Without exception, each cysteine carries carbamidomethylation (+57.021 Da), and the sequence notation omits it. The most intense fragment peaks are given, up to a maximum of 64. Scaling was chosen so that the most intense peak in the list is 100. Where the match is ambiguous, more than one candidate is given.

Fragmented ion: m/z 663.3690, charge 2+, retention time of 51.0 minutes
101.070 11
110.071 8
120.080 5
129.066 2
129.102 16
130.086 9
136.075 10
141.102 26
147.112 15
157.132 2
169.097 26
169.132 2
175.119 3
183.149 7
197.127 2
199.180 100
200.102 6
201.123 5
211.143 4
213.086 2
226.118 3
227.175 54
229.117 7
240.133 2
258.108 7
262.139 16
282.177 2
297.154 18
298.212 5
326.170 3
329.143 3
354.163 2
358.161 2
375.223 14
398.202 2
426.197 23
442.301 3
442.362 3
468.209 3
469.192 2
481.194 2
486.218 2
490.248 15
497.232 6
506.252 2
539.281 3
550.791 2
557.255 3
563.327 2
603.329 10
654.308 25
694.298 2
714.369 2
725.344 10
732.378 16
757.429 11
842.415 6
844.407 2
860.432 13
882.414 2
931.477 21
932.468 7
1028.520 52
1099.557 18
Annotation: 147.11 y1, 262.14 y2, 375.22 y3, 490.25 y4, 603.33 y5, 732.38 y6, 860.43 y7, 931.48 y8, 1028.52 y9, 1099.56 y10, 227.18 b2, 298.21 b3, 129.10 y1-18, 130.09 y1-17, 714.37 y6-18, 842.42 y7-18, 506.25 y9-17^2, 199.18 a2, 141.10 internal-AP-28, 169.10 internal-AP, 200.10 internal-AQ, 201.12 internal-ID-28, 229.12 internal-ID, 240.13 internal-APA, 258.11 internal-QE, 297.15 internal-PAQ, 329.14 internal-AQE, 358.16 internal-EID, 426.20 internal-PAQE, 486.22 internal-QEID, 539.28 internal-PAQEI, 654.31 internal-PAQEID, 101.07 immonium Q
Call: LIAPAQEIDIDK
Certainty: 99%
Mods: none
Calculated mass: 1324.7238 Da
Mass error: -0.3 ppm
Bonds covered: 10 of 11
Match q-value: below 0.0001
Residues the ladder does not order: none

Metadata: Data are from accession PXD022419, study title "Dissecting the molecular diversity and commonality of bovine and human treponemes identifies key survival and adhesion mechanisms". Recorded for this sample: material: cell pellet. The digesting enzyme was trypsin. Spectra from Q Exactive.